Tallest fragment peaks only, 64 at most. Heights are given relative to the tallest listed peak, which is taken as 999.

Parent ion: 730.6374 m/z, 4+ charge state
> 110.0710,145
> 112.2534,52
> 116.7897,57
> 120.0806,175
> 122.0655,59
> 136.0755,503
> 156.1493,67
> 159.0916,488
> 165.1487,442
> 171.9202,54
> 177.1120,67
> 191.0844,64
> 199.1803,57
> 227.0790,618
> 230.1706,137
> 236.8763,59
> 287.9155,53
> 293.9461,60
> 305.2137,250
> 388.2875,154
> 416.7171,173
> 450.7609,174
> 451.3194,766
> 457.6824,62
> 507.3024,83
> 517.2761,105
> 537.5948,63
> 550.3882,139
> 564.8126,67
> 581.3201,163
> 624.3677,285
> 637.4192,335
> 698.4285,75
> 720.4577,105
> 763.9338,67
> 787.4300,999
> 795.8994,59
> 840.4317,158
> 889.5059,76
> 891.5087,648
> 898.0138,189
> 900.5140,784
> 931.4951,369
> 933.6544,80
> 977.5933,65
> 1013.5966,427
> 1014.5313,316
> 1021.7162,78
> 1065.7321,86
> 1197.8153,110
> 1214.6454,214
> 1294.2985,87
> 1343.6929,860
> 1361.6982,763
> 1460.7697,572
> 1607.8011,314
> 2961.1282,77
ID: (tmtpro)-FHQDVTLSEVM(ox)ALSAWM(ox)SVK(tmtpro) (90%)
Chemical formula: C118[13C]14H209N27[15N]4O38S2; Bond coverage: 8 of 19
Matched peaks:
| m/z | ion |
|---|---|
| 1343.6929 | b9-H2O |
| 451.3194 | y1 |
| 1361.6982 | b9 |
| 1460.7697 | b10 |
| 159.0916 | immonium W |
| 931.4951 | b5 |
| 637.4192 | y3 |
| 1014.5313 | b6-H2O |
| 1607.8011 | b11 |
| 305.2137 | whole tag |
| 1214.6454 | b8-H2O |
| 120.0806 | immonium F |
| 416.7171 | b4^2 |
| 110.0710 | immonium H |
| 550.3882 | y2 |
| 720.4577 | y4-CH4SO |
| 795.8994 | b11-NH3^2 |

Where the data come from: Cleavage enzyme: trypsin. The instrument used was Orbitrap Exploris 480. Note that fragments of known charge are reported as if singly charged.